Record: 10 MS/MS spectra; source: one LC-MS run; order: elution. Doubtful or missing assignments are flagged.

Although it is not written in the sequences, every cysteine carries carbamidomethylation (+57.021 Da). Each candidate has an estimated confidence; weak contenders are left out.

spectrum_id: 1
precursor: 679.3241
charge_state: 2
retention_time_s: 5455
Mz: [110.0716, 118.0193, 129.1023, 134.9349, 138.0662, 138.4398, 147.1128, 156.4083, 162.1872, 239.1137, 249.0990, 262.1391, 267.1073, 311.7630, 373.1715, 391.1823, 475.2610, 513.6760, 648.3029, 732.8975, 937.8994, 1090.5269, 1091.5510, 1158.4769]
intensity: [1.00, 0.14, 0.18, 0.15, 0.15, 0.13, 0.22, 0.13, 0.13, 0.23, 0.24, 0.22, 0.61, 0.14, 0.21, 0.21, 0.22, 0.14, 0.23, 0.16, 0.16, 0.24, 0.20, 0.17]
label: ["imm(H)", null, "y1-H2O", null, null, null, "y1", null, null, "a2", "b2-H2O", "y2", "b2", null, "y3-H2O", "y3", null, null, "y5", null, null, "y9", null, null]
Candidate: HETIEVWAEDK isolated at M+1
Probability: 99%
Intensity explained: 64%

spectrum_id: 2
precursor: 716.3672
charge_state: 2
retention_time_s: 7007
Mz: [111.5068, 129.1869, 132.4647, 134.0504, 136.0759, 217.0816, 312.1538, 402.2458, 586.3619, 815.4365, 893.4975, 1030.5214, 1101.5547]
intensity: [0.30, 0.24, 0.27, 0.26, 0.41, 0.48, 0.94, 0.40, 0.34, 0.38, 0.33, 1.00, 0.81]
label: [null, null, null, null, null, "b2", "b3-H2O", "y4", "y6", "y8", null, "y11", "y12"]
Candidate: DTIAGSANDAIGAVR isolated at M+1
Probability: 90%
Intensity explained: 70%

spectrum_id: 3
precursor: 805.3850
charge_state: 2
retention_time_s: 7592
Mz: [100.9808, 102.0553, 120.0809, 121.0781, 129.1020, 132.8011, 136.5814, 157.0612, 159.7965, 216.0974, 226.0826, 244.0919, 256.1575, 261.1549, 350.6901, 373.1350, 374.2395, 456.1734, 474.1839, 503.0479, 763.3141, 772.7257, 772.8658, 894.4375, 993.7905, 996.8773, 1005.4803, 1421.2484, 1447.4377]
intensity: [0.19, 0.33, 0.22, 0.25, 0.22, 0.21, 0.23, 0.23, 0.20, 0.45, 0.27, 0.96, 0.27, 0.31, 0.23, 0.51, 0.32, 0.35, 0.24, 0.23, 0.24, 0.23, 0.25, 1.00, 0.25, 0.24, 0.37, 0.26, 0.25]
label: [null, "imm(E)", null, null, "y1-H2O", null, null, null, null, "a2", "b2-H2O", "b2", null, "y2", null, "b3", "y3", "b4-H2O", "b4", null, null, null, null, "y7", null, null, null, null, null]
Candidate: NEETLQPEMYLNK isolated at M+1
Probability: 99%
Intensity explained: 53%

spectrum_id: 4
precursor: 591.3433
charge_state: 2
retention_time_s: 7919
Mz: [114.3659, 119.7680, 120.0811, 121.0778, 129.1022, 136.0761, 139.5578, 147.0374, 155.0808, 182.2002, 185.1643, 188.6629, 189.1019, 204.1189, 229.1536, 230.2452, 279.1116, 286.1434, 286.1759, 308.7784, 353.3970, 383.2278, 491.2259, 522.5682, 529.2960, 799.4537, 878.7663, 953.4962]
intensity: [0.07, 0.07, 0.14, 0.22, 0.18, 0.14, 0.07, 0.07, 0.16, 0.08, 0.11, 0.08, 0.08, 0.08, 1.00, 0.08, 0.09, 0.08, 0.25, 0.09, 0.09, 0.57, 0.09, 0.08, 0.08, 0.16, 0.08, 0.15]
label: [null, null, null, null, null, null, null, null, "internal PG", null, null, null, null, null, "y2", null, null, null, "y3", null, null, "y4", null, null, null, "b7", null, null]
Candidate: LKEVESLPGPL
Probability: 70%

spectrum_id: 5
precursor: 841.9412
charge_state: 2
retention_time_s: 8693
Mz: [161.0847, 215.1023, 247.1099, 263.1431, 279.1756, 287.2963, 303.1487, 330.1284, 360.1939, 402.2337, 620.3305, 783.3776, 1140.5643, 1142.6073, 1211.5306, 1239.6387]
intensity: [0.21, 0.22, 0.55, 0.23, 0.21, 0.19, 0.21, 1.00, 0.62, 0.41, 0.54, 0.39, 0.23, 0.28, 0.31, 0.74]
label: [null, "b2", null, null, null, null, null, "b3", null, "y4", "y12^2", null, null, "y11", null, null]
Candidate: VDDLPGIEALQEPGTK isolated at M+1
Probability: 90%
Intensity explained: 39%

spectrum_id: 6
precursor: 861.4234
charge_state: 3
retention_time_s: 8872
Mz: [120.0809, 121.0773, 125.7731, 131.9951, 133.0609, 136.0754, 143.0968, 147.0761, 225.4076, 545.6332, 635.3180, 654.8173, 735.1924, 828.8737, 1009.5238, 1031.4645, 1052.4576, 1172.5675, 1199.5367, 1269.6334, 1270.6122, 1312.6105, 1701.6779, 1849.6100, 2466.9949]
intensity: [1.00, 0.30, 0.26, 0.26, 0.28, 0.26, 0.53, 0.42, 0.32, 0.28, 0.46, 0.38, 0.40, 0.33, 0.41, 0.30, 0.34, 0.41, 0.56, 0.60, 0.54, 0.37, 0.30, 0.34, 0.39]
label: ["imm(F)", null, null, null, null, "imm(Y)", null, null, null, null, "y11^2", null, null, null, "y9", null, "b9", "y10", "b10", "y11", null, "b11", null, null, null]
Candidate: ELAQEHSQEFLPYGTAYLEVEK isolated at M+1
Probability: 60%

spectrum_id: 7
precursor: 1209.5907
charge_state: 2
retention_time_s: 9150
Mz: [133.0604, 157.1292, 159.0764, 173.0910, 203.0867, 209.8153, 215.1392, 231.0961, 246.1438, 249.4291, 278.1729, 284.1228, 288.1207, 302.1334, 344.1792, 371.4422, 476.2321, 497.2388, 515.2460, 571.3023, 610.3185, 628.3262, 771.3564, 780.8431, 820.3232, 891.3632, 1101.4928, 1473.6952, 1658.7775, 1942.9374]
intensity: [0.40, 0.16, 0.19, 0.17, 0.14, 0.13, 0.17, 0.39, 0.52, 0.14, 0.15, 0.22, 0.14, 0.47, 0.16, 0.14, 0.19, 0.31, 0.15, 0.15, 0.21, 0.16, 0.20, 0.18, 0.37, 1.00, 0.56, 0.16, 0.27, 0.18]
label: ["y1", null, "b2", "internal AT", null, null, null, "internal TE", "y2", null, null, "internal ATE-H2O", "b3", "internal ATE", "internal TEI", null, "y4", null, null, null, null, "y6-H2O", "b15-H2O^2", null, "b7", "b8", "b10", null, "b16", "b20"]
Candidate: SAEYMTHAPLGSLNSVGGVATEIN
Probability: 90%
Intensity explained: 72%

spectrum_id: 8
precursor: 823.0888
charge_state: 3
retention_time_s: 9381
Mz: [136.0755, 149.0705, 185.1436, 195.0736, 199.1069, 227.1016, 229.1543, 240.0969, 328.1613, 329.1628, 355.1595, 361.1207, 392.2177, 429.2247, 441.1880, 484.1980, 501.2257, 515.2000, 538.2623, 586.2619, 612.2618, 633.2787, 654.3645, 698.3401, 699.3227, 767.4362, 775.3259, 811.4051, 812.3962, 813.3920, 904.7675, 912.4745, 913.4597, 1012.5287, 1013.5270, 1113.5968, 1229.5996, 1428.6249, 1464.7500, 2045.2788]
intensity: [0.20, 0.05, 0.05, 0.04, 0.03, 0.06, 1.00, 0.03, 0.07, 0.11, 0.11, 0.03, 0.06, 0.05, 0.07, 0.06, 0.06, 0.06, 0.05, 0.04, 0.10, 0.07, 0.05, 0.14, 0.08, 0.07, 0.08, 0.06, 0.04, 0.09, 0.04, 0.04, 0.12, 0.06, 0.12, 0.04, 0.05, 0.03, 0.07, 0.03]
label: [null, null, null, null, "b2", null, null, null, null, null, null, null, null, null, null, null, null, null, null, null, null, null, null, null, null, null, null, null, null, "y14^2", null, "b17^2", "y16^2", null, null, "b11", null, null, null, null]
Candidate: TPTARNSLKGSGFLFM(ox)VAHMER isolated at M+1
Probability: 55%

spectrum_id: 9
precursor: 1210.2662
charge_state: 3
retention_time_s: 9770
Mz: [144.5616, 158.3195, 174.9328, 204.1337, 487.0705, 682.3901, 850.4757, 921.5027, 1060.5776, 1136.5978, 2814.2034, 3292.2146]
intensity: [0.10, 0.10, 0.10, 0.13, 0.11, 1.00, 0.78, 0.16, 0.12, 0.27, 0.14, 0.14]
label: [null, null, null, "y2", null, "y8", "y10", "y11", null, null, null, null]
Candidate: AGGTAKSASTAIESKGFIAYDCTFANSAPAPPGGAVGK isolated at M+1
Probability: 55%

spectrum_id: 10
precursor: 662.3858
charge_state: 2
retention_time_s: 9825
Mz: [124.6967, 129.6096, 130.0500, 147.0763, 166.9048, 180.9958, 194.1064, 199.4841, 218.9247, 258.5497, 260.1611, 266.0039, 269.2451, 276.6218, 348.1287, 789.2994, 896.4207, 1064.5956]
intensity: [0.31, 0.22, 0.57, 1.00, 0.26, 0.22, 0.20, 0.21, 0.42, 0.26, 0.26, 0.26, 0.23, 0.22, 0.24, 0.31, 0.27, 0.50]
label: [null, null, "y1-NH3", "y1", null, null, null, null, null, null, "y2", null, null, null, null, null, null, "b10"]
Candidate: ERPIIDLVAGLQ
Probability: 40%

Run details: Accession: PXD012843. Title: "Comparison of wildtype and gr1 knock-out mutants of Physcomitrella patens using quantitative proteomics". Source species: Physcomitrium patens. Sample conditions: material: protonema; treatment: low light; mixed genotypes: wild type background (plastid roGFP2 sensor line) and gr1 knockout. Digestion protease: trypsin. Spectra from Q Exactive, fragmentation method HCD.